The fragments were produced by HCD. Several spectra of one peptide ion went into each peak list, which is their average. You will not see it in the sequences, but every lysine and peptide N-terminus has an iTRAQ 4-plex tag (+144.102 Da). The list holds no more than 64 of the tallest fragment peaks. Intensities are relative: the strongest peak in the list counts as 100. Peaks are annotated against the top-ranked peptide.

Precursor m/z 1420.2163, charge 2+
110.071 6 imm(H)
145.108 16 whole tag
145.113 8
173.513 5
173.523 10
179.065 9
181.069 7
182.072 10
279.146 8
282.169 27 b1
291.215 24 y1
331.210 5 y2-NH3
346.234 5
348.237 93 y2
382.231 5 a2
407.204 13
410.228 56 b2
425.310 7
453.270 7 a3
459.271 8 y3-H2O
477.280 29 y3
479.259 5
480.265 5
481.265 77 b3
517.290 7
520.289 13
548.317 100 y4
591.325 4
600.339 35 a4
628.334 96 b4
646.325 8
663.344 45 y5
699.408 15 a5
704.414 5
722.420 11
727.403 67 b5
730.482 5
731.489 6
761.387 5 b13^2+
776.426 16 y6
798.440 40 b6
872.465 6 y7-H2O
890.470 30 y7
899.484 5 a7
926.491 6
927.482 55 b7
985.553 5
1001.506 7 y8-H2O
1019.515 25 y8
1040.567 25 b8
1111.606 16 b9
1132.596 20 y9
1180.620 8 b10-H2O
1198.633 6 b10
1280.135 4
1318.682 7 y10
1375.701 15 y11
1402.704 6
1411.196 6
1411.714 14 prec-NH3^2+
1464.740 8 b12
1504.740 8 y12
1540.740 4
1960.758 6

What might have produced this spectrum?
HQAFVAELASHEGWLENIDAEGK (99%)